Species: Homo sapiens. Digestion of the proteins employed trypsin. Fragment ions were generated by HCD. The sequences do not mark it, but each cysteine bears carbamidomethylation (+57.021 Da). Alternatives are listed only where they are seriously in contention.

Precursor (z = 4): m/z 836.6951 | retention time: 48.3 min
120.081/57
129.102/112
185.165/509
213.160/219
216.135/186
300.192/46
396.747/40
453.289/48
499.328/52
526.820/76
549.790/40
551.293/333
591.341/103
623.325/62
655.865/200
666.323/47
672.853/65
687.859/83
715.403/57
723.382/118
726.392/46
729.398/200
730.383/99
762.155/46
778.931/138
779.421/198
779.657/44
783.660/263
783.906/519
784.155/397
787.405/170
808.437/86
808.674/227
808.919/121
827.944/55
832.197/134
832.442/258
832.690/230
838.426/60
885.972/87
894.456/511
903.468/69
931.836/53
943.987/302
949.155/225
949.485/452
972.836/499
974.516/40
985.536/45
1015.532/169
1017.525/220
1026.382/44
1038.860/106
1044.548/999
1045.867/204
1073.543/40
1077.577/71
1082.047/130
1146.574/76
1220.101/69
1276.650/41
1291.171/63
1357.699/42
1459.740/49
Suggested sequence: LVSKAHRIFEEFVDVQAPREVNIDFQTR, near certain, 99%
Chemical formula: C150H235N43O44
Error: +1.2 ppm
Matched intensity: 83%
Source protein: Regulator of G-protein signaling 8 (RGS8, P57771)
Position in protein: 101-128
Organism: Homo sapiens
Stretches of unproven order: D14-V15, P18-I23, F25-R28
Fragment assignments: 551.293 (y4), 666.323 (y5), 687.859 (y11^2), 723.382 (y12^2), 787.405 (y13^2), 894.456 (y15^2), 943.987 (y16^2), 1017.525 (y17^2), 1082.047 (y18^2), 1146.574 (y19^2), 1220.101 (y20^2), 1276.650 (y21^2), 903.468 (y22^3), 949.155 (y23^3), 972.836 (y24^3), 1015.532 (y25^3), 1044.548 (y26^3), 783.660 (y26^4), 1077.577 (y27^3), 213.160 (b2), 300.192 (b3), 499.328 (b5), 396.747 (b7^2), 453.289 (b8^2), 526.820 (b9^2), 591.341 (b10^2), 655.865 (b11^2), 729.398 (b12^2), 778.931 (b13^2), 885.972 (b15^2), 985.536 (b17^2), 931.836 (b24^3), 974.516 (y8-18), 1357.699 (y11-17), 1073.543 (y18-17^2), 827.944 (b14-17^2), 185.165 (a2), 832.197 (precursor-18^4), 832.442 (precursor-17^4), 216.135 (int SK), 120.081 (imm F), 783.906 (y26^4 13C), 784.155 (y26^4 13C2), 832.690 (precursor-17^4 13C), 949.485 (y23^3 13C)